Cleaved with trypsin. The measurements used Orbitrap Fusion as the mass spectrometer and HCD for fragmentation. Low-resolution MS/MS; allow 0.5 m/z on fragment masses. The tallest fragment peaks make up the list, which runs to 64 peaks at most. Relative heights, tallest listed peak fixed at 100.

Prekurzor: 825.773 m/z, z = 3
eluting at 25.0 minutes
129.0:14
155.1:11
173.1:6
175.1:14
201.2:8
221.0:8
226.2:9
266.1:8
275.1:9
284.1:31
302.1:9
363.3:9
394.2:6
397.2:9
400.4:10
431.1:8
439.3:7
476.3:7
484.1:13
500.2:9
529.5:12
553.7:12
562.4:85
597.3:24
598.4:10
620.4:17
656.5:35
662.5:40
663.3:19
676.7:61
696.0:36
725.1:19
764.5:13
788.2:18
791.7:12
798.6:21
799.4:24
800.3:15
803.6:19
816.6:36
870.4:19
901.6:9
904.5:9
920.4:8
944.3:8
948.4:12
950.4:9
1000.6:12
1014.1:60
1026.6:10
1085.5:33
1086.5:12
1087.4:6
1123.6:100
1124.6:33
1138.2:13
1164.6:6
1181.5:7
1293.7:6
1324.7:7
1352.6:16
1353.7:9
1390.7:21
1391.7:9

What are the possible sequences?
LSTFPQHHHPGIPGVAHSVISTR
How sure: secure

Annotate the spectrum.
1123.6 → y11
562.4 → y11^2
676.7 → b12^2 or y19^3
1014.1 → y19^2
662.5 → y6
696.0 → y14^2
1085.5 → b9
1124.6 → y11+i
284.1 → b3-18
799.4 → y7
1390.7 → y14
803.6 → b15^2
870.4 → y8
788.2 → y22^3
620.4 → b11^2
1352.6 → b12
800.3 → y7+i
175.1 → y1
764.5 → y15^2
1138.2 → y21^2
484.1 → b13^3
948.4 → b8
1086.5 → b9+i
1000.6 → b19^2
400.4 → y7^2
1026.6 → y10
363.3 → y3
901.6 → y17^2
1391.7 → y14+i
302.1 → b3
1353.7 → b12+i
201.2 → b2
431.1 → b4-18
920.4 → a8
1181.5 → y22^2
476.3 → y4
173.1 → a2
1293.7 → y13
1164.6 → b10-18

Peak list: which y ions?
y1, y3, y4, y6, y7, y8, y10, y11, y13, y14, y15, y17, y19, y21 and y22.